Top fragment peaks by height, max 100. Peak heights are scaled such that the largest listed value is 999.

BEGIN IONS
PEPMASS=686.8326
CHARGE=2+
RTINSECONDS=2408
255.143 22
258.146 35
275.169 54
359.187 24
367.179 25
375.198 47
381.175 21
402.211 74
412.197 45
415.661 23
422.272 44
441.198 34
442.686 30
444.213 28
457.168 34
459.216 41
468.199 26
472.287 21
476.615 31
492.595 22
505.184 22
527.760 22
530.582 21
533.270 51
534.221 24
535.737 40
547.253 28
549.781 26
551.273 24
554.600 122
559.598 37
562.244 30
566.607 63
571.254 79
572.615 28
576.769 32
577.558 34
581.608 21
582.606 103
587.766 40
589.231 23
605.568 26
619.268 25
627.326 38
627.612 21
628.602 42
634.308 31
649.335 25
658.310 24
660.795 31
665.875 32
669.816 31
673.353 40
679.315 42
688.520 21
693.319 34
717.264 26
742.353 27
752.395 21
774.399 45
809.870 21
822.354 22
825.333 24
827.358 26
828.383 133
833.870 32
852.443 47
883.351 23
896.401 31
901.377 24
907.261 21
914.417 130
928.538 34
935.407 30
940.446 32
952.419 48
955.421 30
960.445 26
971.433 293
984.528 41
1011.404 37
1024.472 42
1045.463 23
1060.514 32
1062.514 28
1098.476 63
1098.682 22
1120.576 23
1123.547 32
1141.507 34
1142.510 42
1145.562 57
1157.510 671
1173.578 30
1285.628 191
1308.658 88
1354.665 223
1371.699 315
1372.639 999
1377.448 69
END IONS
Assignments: 275.169 y2, 551.273 y4, 914.417 y7, 971.433 y8, 1157.510 y9, 1285.628 y10, 402.211 b3, 693.319 b6, 822.354 b7, 1098.476 b9, 258.146 y2-NH3, 533.270 y4-H2O, 896.401 y7-H2O, 634.308 y10-H2O++, 1372.639 prec
Proposed sequence: SKWGSFEEFQK
Conf.: 99%
Precursor error: +3.4 ppm; Residues the ladder does not order: S5-F6, E8-F9, Q10-K11

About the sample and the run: Digestion protease: trypsin. The data come from timsTOF Pro.